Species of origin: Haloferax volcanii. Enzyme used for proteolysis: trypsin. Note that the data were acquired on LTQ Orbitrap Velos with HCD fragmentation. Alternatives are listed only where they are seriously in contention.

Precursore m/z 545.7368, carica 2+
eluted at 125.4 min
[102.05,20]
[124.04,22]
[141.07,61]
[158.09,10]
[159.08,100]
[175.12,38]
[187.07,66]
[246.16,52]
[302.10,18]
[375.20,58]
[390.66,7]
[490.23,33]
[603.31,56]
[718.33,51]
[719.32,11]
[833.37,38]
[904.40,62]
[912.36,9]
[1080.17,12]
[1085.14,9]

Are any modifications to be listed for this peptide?
No, nothing to report.

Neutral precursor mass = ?
Mass (neutral) 1089.459 Da, computed as (m/z − 1.00728) × 2.

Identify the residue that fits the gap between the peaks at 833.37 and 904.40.
Observed difference: 71.03. Matching residue: alanine (A). Residue mass: 71.04.

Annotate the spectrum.
175.12: y1 +R; 246.16: y2 +A; 375.20: y3 +E; 490.23: y4 +D; 603.31: y5 +L; 718.33: y6 +D; 833.37: y7 +D; 904.40: y8 +A; 187.07: b2 +GE; 158.09: y1-NH3; 159.08: a2; 302.10: internal ADD; 102.05: Imm-E

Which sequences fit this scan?
GEADDLDEAR
ID confidence: very strong
Alternative assignments: none in contention

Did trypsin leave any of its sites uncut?
No site was missed.